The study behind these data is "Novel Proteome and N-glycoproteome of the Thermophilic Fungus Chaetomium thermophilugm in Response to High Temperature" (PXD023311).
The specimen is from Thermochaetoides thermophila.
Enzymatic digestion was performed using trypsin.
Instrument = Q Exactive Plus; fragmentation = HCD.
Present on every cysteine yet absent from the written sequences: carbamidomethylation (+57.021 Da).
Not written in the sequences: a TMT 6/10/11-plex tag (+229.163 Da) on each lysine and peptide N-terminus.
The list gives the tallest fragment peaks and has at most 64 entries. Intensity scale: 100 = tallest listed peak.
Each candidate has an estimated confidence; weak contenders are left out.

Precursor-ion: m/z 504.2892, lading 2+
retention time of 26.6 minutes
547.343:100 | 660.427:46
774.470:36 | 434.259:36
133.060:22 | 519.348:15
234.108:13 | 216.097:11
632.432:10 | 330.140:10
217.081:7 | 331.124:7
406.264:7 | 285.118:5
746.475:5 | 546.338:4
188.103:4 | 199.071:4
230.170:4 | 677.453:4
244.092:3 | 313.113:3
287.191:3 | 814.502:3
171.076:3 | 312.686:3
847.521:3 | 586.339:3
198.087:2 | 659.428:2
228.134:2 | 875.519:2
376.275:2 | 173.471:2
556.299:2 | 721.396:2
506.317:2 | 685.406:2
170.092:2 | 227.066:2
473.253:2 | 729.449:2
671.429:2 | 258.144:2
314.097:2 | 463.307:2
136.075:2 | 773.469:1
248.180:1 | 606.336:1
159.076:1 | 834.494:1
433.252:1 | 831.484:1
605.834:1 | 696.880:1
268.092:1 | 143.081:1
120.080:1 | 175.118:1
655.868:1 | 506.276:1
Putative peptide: GFLINTN
Assignment confidence: firm
Could also be: none found
Chemical formula: C43[13C]4H75N10[15N]O13; Mass error: -1.2 ppm; Intensity explained: 79%; Bond coverage: 6 of 6; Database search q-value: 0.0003; Measured neutral mass: 1006.564 Da; Residues whose order the peaks leave open: none
Assigned peaks:
547.343:100 [b3+] | 660.427:46 [b4+]
774.470:36 [b5+] | 434.259:36 [b2+]
133.060:22 [y1+] | 519.348:15 [a3+]
234.108:13 [y2+] | 216.097:11 [y2-H2O+]
632.432:10 [a4+] | 330.140:10 [y3-H2O+]
217.081:7 [y2-NH3+] | 331.124:7 [y3-NH3+]
406.264:7 [a2+] | 285.118:5 [none]
746.475:5 [a5+] | 546.338:4 [none]
188.103:4 [none] | 199.071:4 [none]
230.170:4 [cleaved tag] | 677.453:4 [none]
244.092:3 [none] | 313.113:3 [none]
287.191:3 [b1+] | 814.502:3 [none]
171.076:3 [none] | 312.686:3 [none]
847.521:3 [a6+] | 586.339:3 [none]
198.087:2 [none] | 659.428:2 [none]
228.134:2 [internal-IN] | 875.519:2 [b6+]
376.275:2 [none] | 173.471:2 [none]
556.299:2 [none] | 721.396:2 [none]
506.317:2 [none] | 685.406:2 [none]
170.092:2 [none] | 227.066:2 [none]
473.253:2 [none] | 729.449:2 [none]
671.429:2 [none] | 258.144:2 [none]
314.097:2 [none] | 463.307:2 [none]
136.075:2 [none] | 773.469:1 [none]
248.180:1 [none] | 606.336:1 [none]
159.076:1 [none] | 834.494:1 [none]
433.252:1 [none] | 831.484:1 [none]
605.834:1 [none] | 696.880:1 [none]
268.092:1 [none] | 143.081:1 [none]
120.080:1 [imm. F] | 175.118:1 [none]
655.868:1 [none] | 506.276:1 [none]